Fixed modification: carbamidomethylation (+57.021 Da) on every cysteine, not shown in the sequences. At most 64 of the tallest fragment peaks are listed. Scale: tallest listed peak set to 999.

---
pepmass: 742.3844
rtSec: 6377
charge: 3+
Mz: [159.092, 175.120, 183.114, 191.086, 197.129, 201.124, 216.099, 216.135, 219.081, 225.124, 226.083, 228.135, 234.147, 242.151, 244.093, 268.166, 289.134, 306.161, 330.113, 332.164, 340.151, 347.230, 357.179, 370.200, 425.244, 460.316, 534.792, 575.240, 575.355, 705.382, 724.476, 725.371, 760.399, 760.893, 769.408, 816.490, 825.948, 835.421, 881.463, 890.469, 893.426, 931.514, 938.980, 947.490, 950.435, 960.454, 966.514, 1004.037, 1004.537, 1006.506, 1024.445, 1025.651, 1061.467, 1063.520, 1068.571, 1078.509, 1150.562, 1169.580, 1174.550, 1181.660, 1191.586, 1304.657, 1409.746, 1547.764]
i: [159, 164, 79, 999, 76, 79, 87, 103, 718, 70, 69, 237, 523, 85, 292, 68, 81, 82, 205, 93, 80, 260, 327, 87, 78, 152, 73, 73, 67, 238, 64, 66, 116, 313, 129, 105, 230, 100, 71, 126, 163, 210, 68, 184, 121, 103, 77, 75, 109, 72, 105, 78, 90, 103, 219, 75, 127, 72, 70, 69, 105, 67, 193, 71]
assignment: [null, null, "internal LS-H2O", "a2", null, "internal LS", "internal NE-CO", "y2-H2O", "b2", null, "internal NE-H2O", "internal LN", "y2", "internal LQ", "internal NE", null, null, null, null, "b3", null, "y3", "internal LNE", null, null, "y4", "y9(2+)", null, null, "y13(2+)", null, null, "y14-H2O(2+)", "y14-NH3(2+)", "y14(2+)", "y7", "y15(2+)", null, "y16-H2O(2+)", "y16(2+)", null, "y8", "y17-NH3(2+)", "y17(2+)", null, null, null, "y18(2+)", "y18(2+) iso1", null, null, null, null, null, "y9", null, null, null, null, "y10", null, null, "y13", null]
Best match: SMLNELQGGNLHDLQDILSK - highly likely, 90%
Modifications: none
Elemental formula: C94H157N27O33S
Monoisotopic mass: 2224.1158 Da
Precursor mass error: +7.0 ppm
Explained intensity: 69%
Bond coverage: 13 of 19
Neutral mass: 2224.131 Da

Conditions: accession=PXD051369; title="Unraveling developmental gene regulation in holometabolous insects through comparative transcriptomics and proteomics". Sample: Bombyx mori. Sample conditions: material: whole animal; time: pupa, day 3 post-pupation; stage: pupa. Protease for the digest: trypsin. The spectra come from Orbitrap Exploris 480, and fragmentation was by HCD.